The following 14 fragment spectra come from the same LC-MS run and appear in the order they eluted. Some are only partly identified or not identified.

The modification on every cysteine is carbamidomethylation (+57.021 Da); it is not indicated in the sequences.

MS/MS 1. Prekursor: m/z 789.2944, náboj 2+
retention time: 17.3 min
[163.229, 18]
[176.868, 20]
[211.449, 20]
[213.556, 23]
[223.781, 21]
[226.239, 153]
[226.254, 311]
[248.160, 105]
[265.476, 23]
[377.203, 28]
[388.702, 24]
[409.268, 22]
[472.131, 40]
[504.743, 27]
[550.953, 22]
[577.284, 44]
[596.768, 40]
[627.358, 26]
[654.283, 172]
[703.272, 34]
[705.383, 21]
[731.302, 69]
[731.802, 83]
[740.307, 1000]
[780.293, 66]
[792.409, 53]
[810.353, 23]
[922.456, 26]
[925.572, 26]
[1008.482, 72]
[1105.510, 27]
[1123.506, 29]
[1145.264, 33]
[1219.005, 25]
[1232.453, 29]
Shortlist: not identified
Observed mass: 1576.574 Da

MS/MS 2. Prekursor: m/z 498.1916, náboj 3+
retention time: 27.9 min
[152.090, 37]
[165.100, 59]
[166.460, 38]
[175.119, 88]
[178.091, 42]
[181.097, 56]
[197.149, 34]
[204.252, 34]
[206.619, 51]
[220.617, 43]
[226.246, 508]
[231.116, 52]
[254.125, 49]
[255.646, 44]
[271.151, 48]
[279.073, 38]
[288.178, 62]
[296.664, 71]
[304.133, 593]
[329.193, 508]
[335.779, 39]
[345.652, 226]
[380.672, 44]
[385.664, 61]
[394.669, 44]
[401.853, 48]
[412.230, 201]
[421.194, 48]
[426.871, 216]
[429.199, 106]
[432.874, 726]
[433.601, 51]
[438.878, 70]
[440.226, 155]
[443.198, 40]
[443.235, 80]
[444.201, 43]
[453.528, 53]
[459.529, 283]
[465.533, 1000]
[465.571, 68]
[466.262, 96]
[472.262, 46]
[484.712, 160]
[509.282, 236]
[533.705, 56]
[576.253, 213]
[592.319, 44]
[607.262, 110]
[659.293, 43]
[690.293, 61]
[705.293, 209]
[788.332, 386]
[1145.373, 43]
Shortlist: not identified
Observed mass: 1491.553 Da

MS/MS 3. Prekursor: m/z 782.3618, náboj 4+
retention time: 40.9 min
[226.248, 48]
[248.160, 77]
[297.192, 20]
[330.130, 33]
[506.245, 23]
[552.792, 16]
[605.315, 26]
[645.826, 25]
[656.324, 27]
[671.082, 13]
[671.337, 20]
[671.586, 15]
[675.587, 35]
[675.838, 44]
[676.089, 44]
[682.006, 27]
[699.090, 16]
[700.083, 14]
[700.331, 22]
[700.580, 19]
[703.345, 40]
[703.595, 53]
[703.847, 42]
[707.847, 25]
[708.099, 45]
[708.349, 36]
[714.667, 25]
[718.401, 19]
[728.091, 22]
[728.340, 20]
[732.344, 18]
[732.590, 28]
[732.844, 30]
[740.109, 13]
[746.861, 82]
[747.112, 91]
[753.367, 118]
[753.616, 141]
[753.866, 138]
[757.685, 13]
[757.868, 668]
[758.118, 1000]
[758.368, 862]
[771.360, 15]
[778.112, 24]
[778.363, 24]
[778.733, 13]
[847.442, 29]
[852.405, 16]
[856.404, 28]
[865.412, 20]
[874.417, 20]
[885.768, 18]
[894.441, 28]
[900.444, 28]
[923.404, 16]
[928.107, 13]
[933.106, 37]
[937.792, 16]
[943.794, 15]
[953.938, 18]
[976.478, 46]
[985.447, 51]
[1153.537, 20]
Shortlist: no peptide assigned
Observed mass: 3125.418 Da

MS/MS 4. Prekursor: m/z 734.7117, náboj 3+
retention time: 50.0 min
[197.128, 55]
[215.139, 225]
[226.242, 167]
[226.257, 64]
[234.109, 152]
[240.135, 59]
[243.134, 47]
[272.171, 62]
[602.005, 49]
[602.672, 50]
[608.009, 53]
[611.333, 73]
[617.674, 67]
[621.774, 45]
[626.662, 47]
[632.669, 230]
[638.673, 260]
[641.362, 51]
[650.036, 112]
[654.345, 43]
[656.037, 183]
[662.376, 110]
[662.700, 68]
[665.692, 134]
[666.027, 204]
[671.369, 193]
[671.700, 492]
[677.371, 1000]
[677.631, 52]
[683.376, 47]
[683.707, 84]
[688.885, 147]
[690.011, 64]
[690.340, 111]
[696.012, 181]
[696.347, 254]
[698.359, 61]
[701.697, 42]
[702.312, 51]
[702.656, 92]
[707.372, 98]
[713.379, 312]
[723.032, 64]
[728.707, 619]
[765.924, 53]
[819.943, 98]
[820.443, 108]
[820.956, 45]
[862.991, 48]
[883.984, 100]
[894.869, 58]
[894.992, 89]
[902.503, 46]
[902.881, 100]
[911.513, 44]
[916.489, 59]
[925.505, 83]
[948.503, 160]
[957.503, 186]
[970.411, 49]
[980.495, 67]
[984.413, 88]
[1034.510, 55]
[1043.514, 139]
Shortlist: not identified
Observed mass: 2201.113 Da

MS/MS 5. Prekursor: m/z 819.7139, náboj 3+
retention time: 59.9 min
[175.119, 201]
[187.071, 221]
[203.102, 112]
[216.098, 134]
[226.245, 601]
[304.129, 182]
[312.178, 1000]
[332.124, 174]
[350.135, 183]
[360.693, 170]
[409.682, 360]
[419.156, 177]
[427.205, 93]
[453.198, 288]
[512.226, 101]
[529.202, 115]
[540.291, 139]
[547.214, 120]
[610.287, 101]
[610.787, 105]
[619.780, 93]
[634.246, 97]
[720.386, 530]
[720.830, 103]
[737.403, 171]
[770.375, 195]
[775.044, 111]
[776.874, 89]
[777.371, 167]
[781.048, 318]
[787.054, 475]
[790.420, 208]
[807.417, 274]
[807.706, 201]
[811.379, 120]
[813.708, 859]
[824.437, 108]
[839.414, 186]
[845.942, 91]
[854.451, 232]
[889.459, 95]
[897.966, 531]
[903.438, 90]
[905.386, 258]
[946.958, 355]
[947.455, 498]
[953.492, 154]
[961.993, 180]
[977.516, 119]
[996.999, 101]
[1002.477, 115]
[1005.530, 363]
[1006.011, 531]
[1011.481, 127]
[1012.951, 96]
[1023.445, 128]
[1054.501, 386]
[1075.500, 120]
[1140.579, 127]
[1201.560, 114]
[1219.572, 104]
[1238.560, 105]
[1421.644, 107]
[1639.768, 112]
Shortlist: unidentified
Observed mass: 2456.120 Da

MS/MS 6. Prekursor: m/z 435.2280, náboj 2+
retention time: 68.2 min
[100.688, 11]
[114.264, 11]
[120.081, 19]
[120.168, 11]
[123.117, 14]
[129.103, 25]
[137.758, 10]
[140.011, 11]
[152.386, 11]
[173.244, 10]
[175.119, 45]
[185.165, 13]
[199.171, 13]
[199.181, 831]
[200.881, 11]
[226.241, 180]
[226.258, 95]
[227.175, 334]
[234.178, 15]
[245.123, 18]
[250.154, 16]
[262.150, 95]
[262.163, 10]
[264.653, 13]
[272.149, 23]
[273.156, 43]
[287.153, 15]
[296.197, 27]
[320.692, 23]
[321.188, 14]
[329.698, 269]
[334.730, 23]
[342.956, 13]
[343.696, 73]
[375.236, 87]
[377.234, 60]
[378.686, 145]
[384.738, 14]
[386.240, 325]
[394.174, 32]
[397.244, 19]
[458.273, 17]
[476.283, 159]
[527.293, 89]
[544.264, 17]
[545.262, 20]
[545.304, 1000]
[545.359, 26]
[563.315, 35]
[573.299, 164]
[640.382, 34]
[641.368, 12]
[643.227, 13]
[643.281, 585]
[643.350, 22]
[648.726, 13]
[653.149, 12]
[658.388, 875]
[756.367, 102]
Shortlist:
1. ILS(ph)TLSR | 95%
Mods: phosphorylation on S3
Molecular formula: C34H65N10O14P
Share of listed intensity explained: 80%
Source protein: Soluble inorganic pyrophosphatase 3 (PPA3, O82793)
Protein positions: 26-32
Organism: Arabidopsis thaliana
Observed mass: 868.441 Da
Peak annotations:
[100.688, 11] <?>
[114.264, 11] <?>
[120.081, 19] <?>
[120.168, 11] <?>
[123.117, 14] <?>
[129.103, 25] <?>
[137.758, 10] <?>
[140.011, 11] <?>
[152.386, 11] <?>
[173.244, 10] <?>
[175.119, 45] <y1>
[185.165, 13] <?>
[199.171, 13] <?>
[199.181, 831] <a2>
[200.881, 11] <?>
[226.241, 180] <?>
[226.258, 95] <?>
[227.175, 334] <b2>
[234.178, 15] <?>
[245.123, 18] <y2-NH3>
[250.154, 16] <?>
[262.150, 95] <y2>
[262.163, 10] <?>
[264.653, 13] <?>
[272.149, 23] <?>
[273.156, 43] <y5-H3PO4²⁺>
[287.153, 15] <?>
[296.197, 27] <b3-H3PO4>
[320.692, 23] <?>
[321.188, 14] <?>
[329.698, 269] <y6-H3PO4²⁺>
[334.730, 23] <?>
[342.956, 13] <?>
[343.696, 73] <?>
[375.236, 87] <y3>
[377.234, 60] <?>
[378.686, 145] <y6²⁺>
[384.738, 14] <?>
[386.240, 325] <parent-H3PO4²⁺>
[394.174, 32] <b3>
[397.244, 19] <b4-H3PO4>
[458.273, 17] <y4-H2O>
[476.283, 159] <y4>
[527.293, 89] <?>
[544.264, 17] <?>
[545.262, 20] <?>
[545.304, 1000] <y5-H3PO4>
[545.359, 26] <?>
[563.315, 35] <?>
[573.299, 164] <?>
[640.382, 34] <?>
[641.368, 12] <?>
[643.227, 13] <?>
[643.281, 585] <y5>
[643.350, 22] <?>
[648.726, 13] <?>
[653.149, 12] <?>
[658.388, 875] <y6-H3PO4>
[756.367, 102] <y6>

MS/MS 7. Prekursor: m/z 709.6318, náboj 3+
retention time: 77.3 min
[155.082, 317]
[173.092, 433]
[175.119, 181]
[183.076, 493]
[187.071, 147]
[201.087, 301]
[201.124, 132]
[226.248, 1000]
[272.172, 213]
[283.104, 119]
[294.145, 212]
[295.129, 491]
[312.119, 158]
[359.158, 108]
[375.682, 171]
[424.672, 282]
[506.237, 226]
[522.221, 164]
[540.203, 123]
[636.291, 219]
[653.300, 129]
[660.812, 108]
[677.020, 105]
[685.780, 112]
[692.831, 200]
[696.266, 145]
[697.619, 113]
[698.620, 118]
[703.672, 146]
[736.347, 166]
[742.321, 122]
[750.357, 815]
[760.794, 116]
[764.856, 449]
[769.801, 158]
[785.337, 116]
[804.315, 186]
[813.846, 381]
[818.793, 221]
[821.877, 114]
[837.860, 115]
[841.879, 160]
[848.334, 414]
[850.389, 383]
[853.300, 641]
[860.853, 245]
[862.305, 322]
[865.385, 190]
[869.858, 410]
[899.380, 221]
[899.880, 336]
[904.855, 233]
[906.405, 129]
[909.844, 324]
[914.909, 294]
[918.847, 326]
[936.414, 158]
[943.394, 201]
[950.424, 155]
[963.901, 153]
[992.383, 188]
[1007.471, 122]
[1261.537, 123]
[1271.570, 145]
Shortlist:
1. EAEGNGSIYDKDPFFS(ph)DR | 99%
Mods: phosphorylation on S16
Molecular formula: C89H128N23O36P
Share of listed intensity explained: 51%
Observed mass: 2125.874 Da
Peak annotations:
[155.082, 317] <?>
[173.092, 433] <a2>
[175.119, 181] <y1>
[183.076, 493] <b2-H2O>
[187.071, 147] <int. EG>
[201.087, 301] <b2>
[201.124, 132] <int. SI>
[226.248, 1000] <?>
[272.172, 213] <?>
[283.104, 119] <?>
[294.145, 212] <?>
[295.129, 491] <?>
[312.119, 158] <b3-H2O>
[359.158, 108] <int. DKD>
[375.682, 171] <y6-H3PO4²⁺>
[424.672, 282] <y6²⁺>
[506.237, 226] <y4-H3PO4>
[522.221, 164] <int. YDKD>
[540.203, 123] <b6-H2O>
[636.291, 219] <y10-H3PO4²⁺>
[653.300, 129] <y5-H3PO4>
[660.812, 108] <?>
[677.020, 105] <?>
[685.780, 112] <?>
[692.831, 200] <y11-H3PO4²⁺>
[696.266, 145] <?>
[697.619, 113] <?>
[698.620, 118] <?>
[703.672, 146] <?>
[736.347, 166] <y12-H3PO4²⁺>
[742.321, 122] <?>
[750.357, 815] <y6-H3PO4>
[760.794, 116] <?>
[764.856, 449] <y13-H3PO4²⁺>
[769.801, 158] <?>
[785.337, 116] <y12²⁺>
[804.315, 186] <?>
[813.846, 381] <y13²⁺>
[818.793, 221] <?>
[821.877, 114] <y14-H3PO4²⁺>
[837.860, 115] <?>
[841.879, 160] <?>
[848.334, 414] <y6>
[850.389, 383] <y15-H3PO4²⁺>
[853.300, 641] <?>
[860.853, 245] <?>
[862.305, 322] <?>
[865.385, 190] <y7-H3PO4>
[869.858, 410] <?>
[899.380, 221] <y15²⁺>
[899.880, 336] <y15²⁺ 13C>
[904.855, 233] <?>
[906.405, 129] <?>
[909.844, 324] <?>
[914.909, 294] <y16-H3PO4²⁺>
[918.847, 326] <?>
[936.414, 158] <?>
[943.394, 201] <?>
[950.424, 155] <y17-H3PO4²⁺>
[963.901, 153] <y16²⁺>
[992.383, 188] <?>
[1007.471, 122] <?>
[1261.537, 123] <b12-H2O>
[1271.570, 145] <y10-H3PO4>

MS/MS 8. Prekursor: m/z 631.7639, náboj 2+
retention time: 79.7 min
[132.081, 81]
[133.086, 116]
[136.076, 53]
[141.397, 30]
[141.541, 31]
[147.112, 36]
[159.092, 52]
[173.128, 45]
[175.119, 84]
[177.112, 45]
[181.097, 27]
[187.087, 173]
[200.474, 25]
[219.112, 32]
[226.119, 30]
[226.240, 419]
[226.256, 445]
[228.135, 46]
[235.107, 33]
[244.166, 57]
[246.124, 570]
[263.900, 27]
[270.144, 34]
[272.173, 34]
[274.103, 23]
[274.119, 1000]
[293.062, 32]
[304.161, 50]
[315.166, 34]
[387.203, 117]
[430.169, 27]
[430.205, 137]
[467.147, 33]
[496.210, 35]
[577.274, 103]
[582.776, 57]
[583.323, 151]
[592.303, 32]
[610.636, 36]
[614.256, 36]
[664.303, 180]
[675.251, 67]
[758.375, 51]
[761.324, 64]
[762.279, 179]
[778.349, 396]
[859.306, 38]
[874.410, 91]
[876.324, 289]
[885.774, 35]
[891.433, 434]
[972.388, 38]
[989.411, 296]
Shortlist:
1. SWLNSFGS(ph)ER | 99%
Mods: phosphorylation on S8
Molecular formula: C52H76N15O20P
Share of listed intensity explained: 64%
Source protein: At1g10020 (At1g10020, O80593)
Protein positions: 220-229
Organism: Arabidopsis thaliana
Observed mass: 1261.513 Da
Peak annotations:
[132.081, 81] <?>
[133.086, 116] <?>
[136.076, 53] <?>
[141.397, 30] <?>
[141.541, 31] <?>
[147.112, 36] <?>
[159.092, 52] <imm W>
[173.128, 45] <?>
[175.119, 84] <y1>
[177.112, 45] <?>
[181.097, 27] <?>
[187.087, 173] <?>
[200.474, 25] <?>
[219.112, 32] <?>
[226.119, 30] <?>
[226.240, 419] <?>
[226.256, 445] <?>
[228.135, 46] <int. LN>
[235.107, 33] <int. SF>
[244.166, 57] <?>
[246.124, 570] <a2>
[263.900, 27] <?>
[270.144, 34] <?>
[272.173, 34] <?>
[274.103, 23] <?>
[274.119, 1000] <b2>
[293.062, 32] <?>
[304.161, 50] <y2>
[315.166, 34] <int. LNS>
[387.203, 117] <b3>
[430.169, 27] <?>
[430.205, 137] <y4-H3PO4>
[467.147, 33] <?>
[496.210, 35] <?>
[577.274, 103] <y5-H3PO4>
[582.776, 57] <parent-H3PO4²⁺>
[583.323, 151] <?>
[592.303, 32] <?>
[610.636, 36] <?>
[614.256, 36] <?>
[664.303, 180] <y6-H3PO4>
[675.251, 67] <y5>
[758.375, 51] <?>
[761.324, 64] <?>
[762.279, 179] <y6>
[778.349, 396] <y7-H3PO4>
[859.306, 38] <y7-NH3>
[874.410, 91] <?>
[876.324, 289] <y7>
[885.774, 35] <?>
[891.433, 434] <y8-H3PO4>
[972.388, 38] <y8-NH3>
[989.411, 296] <y8>

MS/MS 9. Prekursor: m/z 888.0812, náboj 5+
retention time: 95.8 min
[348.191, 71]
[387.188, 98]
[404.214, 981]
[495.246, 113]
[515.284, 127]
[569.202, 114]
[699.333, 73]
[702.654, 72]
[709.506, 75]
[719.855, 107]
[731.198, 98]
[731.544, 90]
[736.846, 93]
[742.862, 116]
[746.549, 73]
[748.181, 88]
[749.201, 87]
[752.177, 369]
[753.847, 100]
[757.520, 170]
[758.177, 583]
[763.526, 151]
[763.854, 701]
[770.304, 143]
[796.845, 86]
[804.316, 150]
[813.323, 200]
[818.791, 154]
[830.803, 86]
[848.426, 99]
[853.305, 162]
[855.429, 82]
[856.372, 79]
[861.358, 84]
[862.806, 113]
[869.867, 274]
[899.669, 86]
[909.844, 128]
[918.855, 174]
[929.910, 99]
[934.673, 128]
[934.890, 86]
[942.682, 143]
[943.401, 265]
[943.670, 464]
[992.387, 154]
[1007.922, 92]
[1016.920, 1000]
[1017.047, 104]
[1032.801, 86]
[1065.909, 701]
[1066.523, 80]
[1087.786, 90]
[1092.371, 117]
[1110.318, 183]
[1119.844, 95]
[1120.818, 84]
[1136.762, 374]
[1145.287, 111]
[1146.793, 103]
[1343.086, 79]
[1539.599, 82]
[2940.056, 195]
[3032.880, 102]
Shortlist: unassigned
Observed mass: 4435.370 Da

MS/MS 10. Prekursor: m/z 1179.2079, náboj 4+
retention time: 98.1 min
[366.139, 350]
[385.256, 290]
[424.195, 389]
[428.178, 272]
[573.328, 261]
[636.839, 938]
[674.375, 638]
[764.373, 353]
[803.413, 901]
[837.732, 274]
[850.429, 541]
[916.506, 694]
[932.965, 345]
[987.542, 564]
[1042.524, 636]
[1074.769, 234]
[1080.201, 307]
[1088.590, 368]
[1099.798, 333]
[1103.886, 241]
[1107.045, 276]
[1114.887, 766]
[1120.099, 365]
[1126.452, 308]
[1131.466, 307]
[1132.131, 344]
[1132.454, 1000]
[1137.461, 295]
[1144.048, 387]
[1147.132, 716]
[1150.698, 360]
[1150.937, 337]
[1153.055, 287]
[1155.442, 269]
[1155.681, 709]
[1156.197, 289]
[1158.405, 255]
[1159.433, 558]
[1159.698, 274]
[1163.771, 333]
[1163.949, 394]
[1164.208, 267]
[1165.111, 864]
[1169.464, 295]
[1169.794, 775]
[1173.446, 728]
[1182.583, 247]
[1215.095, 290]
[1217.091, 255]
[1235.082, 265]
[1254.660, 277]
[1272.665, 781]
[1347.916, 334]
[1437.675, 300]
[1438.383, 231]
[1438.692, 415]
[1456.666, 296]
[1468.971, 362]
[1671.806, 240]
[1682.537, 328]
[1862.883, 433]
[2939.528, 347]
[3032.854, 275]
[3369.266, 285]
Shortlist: no reliable match
Observed mass: 4712.802 Da

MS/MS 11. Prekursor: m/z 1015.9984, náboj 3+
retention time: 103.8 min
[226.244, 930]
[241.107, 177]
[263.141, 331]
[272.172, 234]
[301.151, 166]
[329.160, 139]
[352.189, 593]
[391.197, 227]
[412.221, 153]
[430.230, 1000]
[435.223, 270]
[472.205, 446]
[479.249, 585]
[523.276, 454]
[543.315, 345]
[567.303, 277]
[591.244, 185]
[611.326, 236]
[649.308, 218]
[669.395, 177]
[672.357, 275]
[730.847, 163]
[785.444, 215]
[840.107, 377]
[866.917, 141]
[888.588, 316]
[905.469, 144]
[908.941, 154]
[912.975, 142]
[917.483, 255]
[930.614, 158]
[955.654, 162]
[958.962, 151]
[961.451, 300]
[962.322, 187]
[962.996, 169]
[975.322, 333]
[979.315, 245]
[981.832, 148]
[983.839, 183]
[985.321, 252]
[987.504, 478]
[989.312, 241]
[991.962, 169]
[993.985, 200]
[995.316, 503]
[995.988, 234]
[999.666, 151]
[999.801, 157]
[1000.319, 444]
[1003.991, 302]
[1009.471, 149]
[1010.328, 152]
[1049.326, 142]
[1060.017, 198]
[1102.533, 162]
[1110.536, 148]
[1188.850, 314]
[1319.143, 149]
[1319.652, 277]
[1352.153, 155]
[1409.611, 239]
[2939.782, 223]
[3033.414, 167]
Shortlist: none found
Observed mass: 3044.973 Da

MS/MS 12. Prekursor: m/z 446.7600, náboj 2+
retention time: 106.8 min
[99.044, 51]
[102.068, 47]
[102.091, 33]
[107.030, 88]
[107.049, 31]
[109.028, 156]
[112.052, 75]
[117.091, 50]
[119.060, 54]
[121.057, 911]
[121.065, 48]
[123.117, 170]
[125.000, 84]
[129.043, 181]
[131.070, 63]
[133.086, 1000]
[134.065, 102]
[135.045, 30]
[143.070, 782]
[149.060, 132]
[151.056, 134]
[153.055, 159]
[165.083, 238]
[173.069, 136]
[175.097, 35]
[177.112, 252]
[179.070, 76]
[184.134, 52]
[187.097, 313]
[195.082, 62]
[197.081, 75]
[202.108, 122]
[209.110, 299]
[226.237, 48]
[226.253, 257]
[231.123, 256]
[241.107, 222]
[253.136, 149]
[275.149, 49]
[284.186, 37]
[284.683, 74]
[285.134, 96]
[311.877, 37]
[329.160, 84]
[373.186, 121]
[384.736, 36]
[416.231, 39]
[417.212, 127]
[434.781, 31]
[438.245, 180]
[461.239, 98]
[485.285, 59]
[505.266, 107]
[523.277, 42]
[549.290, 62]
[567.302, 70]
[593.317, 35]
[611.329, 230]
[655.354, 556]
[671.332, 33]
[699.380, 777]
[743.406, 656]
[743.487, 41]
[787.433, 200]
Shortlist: unassigned
Observed mass: 891.505 Da

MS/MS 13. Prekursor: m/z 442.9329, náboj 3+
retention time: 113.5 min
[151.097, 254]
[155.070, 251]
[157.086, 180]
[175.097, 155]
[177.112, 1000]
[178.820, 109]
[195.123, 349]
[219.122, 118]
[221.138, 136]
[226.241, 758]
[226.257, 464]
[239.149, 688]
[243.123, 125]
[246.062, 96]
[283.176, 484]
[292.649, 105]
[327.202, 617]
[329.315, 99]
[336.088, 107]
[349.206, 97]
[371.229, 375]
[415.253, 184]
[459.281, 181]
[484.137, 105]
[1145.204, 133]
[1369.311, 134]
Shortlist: no confident match
Observed mass: 1325.777 Da

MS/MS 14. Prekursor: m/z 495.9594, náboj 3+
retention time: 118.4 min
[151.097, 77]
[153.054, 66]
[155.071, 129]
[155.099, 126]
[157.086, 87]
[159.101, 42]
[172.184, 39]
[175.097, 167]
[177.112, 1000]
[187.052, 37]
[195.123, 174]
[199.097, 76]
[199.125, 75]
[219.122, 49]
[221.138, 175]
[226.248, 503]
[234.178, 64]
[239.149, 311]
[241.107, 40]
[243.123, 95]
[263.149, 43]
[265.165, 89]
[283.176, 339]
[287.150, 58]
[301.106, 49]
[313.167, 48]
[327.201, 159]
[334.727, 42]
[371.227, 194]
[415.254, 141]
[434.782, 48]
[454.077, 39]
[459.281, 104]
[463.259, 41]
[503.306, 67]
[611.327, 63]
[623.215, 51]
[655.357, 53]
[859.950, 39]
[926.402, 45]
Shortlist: no reliable match
Observed mass: 1484.856 Da

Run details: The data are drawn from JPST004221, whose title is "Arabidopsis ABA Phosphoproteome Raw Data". Source species: Arabidopsis thaliana. The study tracks how the Arabidopsis phosphoproteome responds to abscisic acid over time in shoots and roots. Two-week-old wild-type Col-0 seedlings were treated with 50 µM ABA for 0, 15, 30 and 90 min, with three independent biological replicates per condition. Conditions of this sample: strain: Col-0; genotype: wild type; material: root; treatment: abscisic acid (ABA); dose: 50 µM; time: 0 min; extract: phosphopeptide enrichment (HAMMOC). Protein digestion was performed with trypsin. Mass spectrometer Q Exactive, fragmentation HCD.